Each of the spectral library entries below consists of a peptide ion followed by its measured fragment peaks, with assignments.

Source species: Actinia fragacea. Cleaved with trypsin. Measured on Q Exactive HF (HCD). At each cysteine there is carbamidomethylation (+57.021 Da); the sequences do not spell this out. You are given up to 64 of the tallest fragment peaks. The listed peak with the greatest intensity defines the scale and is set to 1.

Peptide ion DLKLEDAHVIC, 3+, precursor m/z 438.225
(102.056,0.064) imm. E|(110.072,1.000) imm. H|(116.017,0.258)|(120.081,0.448)
(127.087,0.043)|(129.103,0.530)|(130.087,0.064)|(133.043,0.569) imm. C(cam)
(134.027,0.065)|(136.076,0.119)|(141.103,0.044)|(143.118,0.046)
(147.113,0.115)|(162.022,0.369)|(175.119,0.100)|(179.049,0.811) y1
(183.113,0.078)|(183.150,0.070)|(185.165,0.142)|(197.129,0.051)
(199.181,0.066)|(200.140,0.159)|(201.124,0.530) a2|(207.113,0.050)
(209.104,0.050)|(211.145,0.051)|(213.160,0.043)|(215.140,0.045)
(221.128,0.067)|(228.135,0.051)|(229.119,0.089) b2|(244.166,0.047)
(292.133,0.048) y2|(292.202,0.161)|(308.172,0.060) internal-AHV|(324.131,0.045) internal-DAH
(347.679,0.095)|(390.224,0.049)|(397.214,0.043)|(404.223,0.060)
(436.232,0.064)|(447.738,0.364)|(452.730,0.044) b8-H2O²⁺|(461.736,0.714) b8²⁺
(470.297,0.064) b4|(497.272,0.068)|(498.340,0.293)|(511.270,0.131) b9²⁺
(515.283,0.121)|(549.314,0.107)|(557.293,0.111)|(566.257,0.071)
(628.366,0.059)|(646.403,0.090)|(648.385,0.134)|(664.341,0.157)
(665.327,0.091)|(694.354,0.086)|(714.367,0.049) b6|(729.355,0.053)
(763.410,0.048)|(767.393,0.060) b7-H2O|(785.404,0.374) b7|(922.463,0.171) b8
Reliability: 0.99

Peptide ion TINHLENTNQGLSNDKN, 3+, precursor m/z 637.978
(101.072,0.206) imm. Q|(110.072,0.094) imm. H|(129.103,0.744)|(130.087,0.105)
(133.043,0.121)|(133.061,0.193) y1|(136.076,0.166)|(147.113,0.281)
(169.134,0.126)|(175.119,0.174)|(178.065,0.166)|(185.165,0.105)
(187.145,0.514) a2|(197.129,0.100) b2-H2O|(213.160,0.143)|(215.139,0.162) b2
(216.098,0.108)|(226.119,0.127)|(230.060,0.105)|(234.145,0.097)
(244.129,0.187) y2-NH3|(248.161,0.133)|(252.109,0.097)|(258.091,0.119)
(261.156,0.235) y2|(289.133,0.120) y5²⁺|(293.074,0.105)|(315.112,0.092)
(317.109,0.106) internal-SND|(318.145,0.098)|(321.069,0.768)|(349.191,0.124)
(376.183,0.114) y3|(393.123,0.377)|(445.204,0.091) internal-SNDK|(466.242,0.137) b4
(480.723,0.118)|(484.132,0.470)|(490.226,0.130) y4|(519.255,0.097) b9²⁺
(561.271,0.495)|(577.258,0.668) y5|(578.318,0.244)|(588.737,1.000)
(610.212,0.155)|(615.347,0.090)|(615.843,0.092)|(616.204,0.222)
(690.343,0.169) y6|(708.369,0.231) b6|(715.272,0.162)|(747.363,0.603) y7
(777.383,0.095)|(822.411,0.230) b7|(858.396,0.162) y8-NH3|(905.448,0.156) b8-H2O
(919.399,0.125)|(919.468,0.150)|(923.456,0.128) b8|(960.436,0.132)
(961.439,0.164)|(1037.501,0.138) b9|(1062.494,0.091)|(1079.411,0.249)
Reliability: 0.99

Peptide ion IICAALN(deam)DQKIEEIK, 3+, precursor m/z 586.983
(101.072,0.149) imm. Q|(102.056,0.178) imm. E|(104.053,0.117)|(110.072,0.190)
(120.081,0.298)|(127.087,0.094)|(129.103,0.646) y1-H2O|(130.087,0.207) y1-NH3
(133.043,0.314) imm. C(cam)|(136.076,0.628)|(141.066,0.117)|(143.118,0.212)
(147.113,0.440) y1|(155.082,0.117)|(157.134,0.129)|(169.098,0.116)
(171.113,0.094)|(173.092,0.090)|(173.129,0.280)|(175.119,0.378)
(183.113,0.099)|(186.124,0.452)|(187.108,0.135)|(187.145,0.724)
(199.181,1.000) a2|(201.087,0.100)|(201.124,0.390)|(204.081,0.302)
(213.160,0.088)|(214.119,0.300)|(215.103,0.152)|(215.140,0.230)
(217.137,0.181)|(227.176,0.221) b2|(229.119,0.175)|(232.076,0.353)
(240.135,0.094)|(243.134,0.134)|(244.094,0.141)|(244.166,0.086)
(245.133,0.103)|(260.197,0.281) y2|(285.156,0.180)|(303.113,0.805) internal-CAA
(416.198,0.096) internal-ICAA|(518.283,0.104) y4|(549.278,0.176)|(559.288,0.126) y9²⁺
(615.832,0.089) y10²⁺|(631.368,0.117) y5|(662.362,0.224)|(700.363,0.102)
(731.412,0.086)|(777.389,0.182)|(795.426,0.094)|(859.473,0.102)
(890.475,0.131)|(945.526,0.125)|(958.485,0.198)|(961.510,0.278)
(1002.547,0.089) y8|(1117.574,0.298) y9|(1230.657,0.091) y10|(1301.697,0.088) y11
Reliability: 0.98

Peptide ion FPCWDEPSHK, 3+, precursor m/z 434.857
(100.112,0.063)|(101.071,0.127)|(102.055,0.271) imm. E|(110.071,0.295) imm. H
(115.086,0.119)|(116.070,0.062)|(120.081,0.914) imm. F|(129.102,0.261) y1-H2O
(130.065,0.258)|(130.086,0.098) y1-NH3|(133.043,0.169) imm. C(cam)|(136.070,0.079)
(136.075,1.000)|(143.081,0.088)|(147.113,0.209) y1|(156.076,0.080)
(159.091,0.126) imm. W|(173.128,0.186)|(175.118,0.187)|(178.064,0.063)
(181.096,0.153)|(185.055,0.063)|(185.091,0.106)|(185.164,0.188)
(201.122,0.187)|(203.102,0.332)|(207.113,0.078)|(210.425,0.155)
(215.138,0.073)|(217.133,0.096) a2|(225.098,0.074)|(229.118,0.066)
(230.095,0.063)|(245.128,0.057) b2|(258.090,0.190)|(272.171,0.247)
(284.171,0.104) y2|(290.147,0.065) y5-H2O²⁺|(292.128,0.188)|(310.174,0.122)
(319.122,0.143)|(320.095,0.223)|(321.068,0.163)|(329.672,0.111)
(347.116,0.060)|(371.203,0.096) y3|(390.088,0.134)|(415.702,0.057)
(450.243,0.080) y4-H2O|(468.255,0.328) y4|(481.097,0.280)|(481.735,0.057)
(538.274,0.129)|(559.194,0.141) internal-PCWD|(576.167,0.081)|(578.746,0.064)
(579.286,0.089) y5-H2O|(658.339,0.177)|(670.387,0.064)|(706.261,0.157) b5
(712.323,0.060) y6|(743.432,0.069)|(830.398,0.097)|(898.397,0.105) y7
Reliability: 0.99